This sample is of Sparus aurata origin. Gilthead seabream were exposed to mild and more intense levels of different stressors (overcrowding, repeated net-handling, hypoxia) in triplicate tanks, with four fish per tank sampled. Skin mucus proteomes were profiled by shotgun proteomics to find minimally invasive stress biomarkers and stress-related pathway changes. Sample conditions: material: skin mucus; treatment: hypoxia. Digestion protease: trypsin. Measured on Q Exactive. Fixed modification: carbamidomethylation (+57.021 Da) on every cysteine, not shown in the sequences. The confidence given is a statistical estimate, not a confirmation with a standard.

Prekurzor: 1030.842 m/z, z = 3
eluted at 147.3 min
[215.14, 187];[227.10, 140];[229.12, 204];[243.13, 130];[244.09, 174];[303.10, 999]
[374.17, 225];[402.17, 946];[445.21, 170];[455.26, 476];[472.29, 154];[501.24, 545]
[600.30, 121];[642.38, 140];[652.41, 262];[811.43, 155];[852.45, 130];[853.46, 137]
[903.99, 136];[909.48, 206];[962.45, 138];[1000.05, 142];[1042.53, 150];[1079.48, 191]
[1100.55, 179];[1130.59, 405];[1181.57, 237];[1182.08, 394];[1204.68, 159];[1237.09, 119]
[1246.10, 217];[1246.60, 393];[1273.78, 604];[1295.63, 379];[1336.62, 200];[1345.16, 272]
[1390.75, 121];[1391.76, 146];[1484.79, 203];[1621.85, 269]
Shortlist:
#1 (+42.01)-MEVVVEYDYDALHDDELTLRPGDIIK 90%
Mods: acetylation on the N-terminus; Calculated monoisotopic mass: 3089.4903 Da; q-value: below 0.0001; Protein's organism: Sparus aurata; Order taken from the database: M1-E2, Y7-D8, Y9-L12, D14-R20, P21-K26
Labelled peaks:
[215.14, 187] (int. LT);[227.10, 140] (?);[229.12, 204] (int. EV);[243.13, 130] (int. EL);[244.09, 174] (?);[303.10, 999] (b2)
[374.17, 225] (a3);[402.17, 946] (b3);[445.21, 170] (?);[455.26, 476] (?);[472.29, 154] (?);[501.24, 545] (b4)
[600.30, 121] (b5);[642.38, 140] (y6);[652.41, 262] (?);[811.43, 155] (y14(2+));[852.45, 130] (?);[853.46, 137] (?)
[903.99, 136] (?);[909.48, 206] (?);[962.45, 138] (?);[1000.05, 142] (?);[1042.53, 150] (y18(2+));[1079.48, 191] (?)
[1100.55, 179] (?);[1130.59, 405] (?);[1181.57, 237] (y20(2+));[1182.08, 394] (y20(2+) iso1);[1204.68, 159] (?);[1237.09, 119] (y21-H2O(2+))
[1246.10, 217] (y21(2+));[1246.60, 393] (y21(2+) iso1);[1273.78, 604] (?);[1295.63, 379] (y22(2+));[1336.62, 200] (?);[1345.16, 272] (y23(2+))
[1390.75, 121] (?);[1391.76, 146] (?);[1484.79, 203] (y13);[1621.85, 269] (y14)